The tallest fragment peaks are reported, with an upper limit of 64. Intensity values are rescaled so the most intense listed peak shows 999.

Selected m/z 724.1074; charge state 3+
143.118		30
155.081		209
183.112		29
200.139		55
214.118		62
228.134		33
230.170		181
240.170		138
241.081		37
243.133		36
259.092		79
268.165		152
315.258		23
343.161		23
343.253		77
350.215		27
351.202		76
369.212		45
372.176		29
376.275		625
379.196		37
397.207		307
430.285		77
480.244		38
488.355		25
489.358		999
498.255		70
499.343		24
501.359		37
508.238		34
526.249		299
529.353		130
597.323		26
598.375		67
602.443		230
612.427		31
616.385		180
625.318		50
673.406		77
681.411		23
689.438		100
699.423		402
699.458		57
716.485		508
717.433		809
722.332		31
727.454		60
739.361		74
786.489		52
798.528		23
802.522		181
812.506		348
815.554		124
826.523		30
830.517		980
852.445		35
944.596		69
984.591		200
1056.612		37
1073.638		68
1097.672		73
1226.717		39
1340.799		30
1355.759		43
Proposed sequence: [TMT6plex]-LSVSTIPGIEEVNIIK[TMT6plex] - 0.99
Modified residues: a TMT 6/10/11-plex tag on the N-terminus and a TMT 6/10/11-plex tag on K16 | Chemical formula: C93[13C]8H174N20[15N]2O29 | Calculated monoisotopic mass: 2169.3026 Da | Matched intensity: 89% | Backbone bonds with an ion: 14 of 15 | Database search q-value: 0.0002 | Stretches of unproven order: P7-G8
Peaks accounted for: y2 (489.36), b6 (830.52), b5 (717.43), y1 (376.28), y4 (716.49), b5-H2O (699.42), b6-H2O (812.51), int. PGIE (397.21), int. PGIEE (526.25), y3 (602.44), int. PG (155.08), b8 (984.59), cleaved tag (230.17), a6 (802.52), b4 (616.39), int. IPG (268.17), b3 (529.35), y5 (815.55), a5 (689.44), int. EE (259.09), b2 (430.29), b1 (343.25), b9 (1097.67), y6 (944.60), y7 (1073.64), b4-H2O (598.38), int. VN (214.12), y4-NH3 (699.46), int. NI-CO (200.14), int. PGIEEV (625.32), int. TIPG (369.21), b11 (1355.76), b10 (1226.72), a3 (501.36), int. EE-H2O (241.08), y7-NH3 (1056.61), int. IE (243.13), int. NI (228.13), y10 (1340.80), int. IEE (372.18), a1 (315.26), y5-NH3 (798.53), int. EVN (343.16)

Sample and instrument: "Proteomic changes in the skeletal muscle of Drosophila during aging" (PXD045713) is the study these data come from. The biological material was derived from Drosophila melanogaster. Experimental condition: run type: fraction series; strain: w1118; material: thorax (skeletal muscle), male; mixed conditions: age 1 week and 8 weeks; fraction: 1. Digestion protease: trypsin. Data were collected with HCD fragmentation on Orbitrap Fusion.